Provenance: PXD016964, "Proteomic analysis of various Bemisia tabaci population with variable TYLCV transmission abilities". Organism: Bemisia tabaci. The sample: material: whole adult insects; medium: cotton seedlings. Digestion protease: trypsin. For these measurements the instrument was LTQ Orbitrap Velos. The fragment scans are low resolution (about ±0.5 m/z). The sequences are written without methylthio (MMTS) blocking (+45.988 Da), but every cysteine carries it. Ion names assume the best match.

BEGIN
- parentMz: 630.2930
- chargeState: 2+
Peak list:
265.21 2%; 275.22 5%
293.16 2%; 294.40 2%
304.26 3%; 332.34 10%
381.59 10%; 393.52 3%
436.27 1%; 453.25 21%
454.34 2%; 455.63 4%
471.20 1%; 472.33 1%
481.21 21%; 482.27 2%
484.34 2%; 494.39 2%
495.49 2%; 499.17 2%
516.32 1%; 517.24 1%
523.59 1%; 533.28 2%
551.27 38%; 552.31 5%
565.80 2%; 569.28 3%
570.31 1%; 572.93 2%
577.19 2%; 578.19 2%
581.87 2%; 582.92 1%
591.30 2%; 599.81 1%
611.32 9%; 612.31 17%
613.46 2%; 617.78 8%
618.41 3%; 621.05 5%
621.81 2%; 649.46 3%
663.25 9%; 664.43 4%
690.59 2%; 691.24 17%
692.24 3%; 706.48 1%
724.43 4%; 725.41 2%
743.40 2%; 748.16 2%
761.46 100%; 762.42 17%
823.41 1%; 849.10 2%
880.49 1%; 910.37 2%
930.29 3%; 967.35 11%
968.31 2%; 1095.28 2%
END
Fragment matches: 551.27 is y5; 761.46 is y7 +PI; 381.59 is y7++; 910.37 is y8 +C; 967.35 is y9 +G; 499.17 is b4; 743.40 is y7-H2O; 275.22 is b2-H2O; 481.21 is b4-H2O; 691.24 is b6-H2O; 748.16 is b7-H2O; 482.27 is b4-H2O isotope; 552.31 is y5 isotope; 692.24 is b6-H2O isotope; 762.42 is y7 isotope; 968.31 is y9 isotope
Candidate sequences:
- EYGCPIGTVFK, probability 99%
Theoretical neutral mass: 1258.5726 Da; Error: -0.9 ppm; Matched intensity: 59%; Backbone bonds with an ion: 4 of 10; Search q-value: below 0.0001; Source protein: Chitin-binding type-2 domain-containing protein (BEMITA_LOCUS8947, A0A9P0AEP4); Location: 195-205; Species: Bemisia tabaci; Precursor neutral mass: 1258.571 Da